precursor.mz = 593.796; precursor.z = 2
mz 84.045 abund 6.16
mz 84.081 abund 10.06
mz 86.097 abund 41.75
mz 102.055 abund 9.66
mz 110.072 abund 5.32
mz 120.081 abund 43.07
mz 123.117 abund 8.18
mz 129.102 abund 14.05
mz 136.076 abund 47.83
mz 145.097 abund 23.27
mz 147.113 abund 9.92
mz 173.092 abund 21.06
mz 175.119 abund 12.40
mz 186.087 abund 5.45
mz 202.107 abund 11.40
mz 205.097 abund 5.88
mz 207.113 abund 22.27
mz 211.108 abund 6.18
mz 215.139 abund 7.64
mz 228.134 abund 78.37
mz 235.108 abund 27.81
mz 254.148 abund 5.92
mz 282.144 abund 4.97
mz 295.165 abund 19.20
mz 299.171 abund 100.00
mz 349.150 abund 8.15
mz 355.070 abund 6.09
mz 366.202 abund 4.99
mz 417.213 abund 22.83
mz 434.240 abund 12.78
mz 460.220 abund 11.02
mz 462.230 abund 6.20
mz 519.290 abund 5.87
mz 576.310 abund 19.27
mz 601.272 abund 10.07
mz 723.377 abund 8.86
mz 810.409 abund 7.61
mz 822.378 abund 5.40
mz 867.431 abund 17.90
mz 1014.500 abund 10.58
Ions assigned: 175.12 -> y1 +R, 519.29 -> y5, 576.31 -> y6 +G, 723.38 -> y7 +F, 810.41 -> y8 +S, 867.43 -> y9 +G, 1014.50 -> y10 +F, 173.09 -> b2 +TA, 145.10 -> a2, 349.15 -> int GSFG, 86.10 -> Imm-L/I, 120.08 -> Imm-F
Rank 1: TAFGSFGGSLSR
Match confidence: 99%
Mods: none
Chemical formula: C52H79N15O17
Calculated monoisotopic mass: 1185.5778 Da
Share of listed intensity explained: 31%
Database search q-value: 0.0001
Measured neutral mass: 1185.577 Da
Residues the ladder does not order: T1-A2, G8-S11

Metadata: Taxonomy: Ectocarpus siliculosus. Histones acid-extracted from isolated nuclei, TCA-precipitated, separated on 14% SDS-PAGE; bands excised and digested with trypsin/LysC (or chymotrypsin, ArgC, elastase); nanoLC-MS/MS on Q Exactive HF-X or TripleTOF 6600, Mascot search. Recorded for this sample: strain: Ec32; material: histones from isolated nuclei; extract: acid-extracted histones, SDS-PAGE gel band, protease digest. Protein cleavage by trypsin. For these measurements the instrument was Q Exactive HF-X and fragmentation was done by HCD.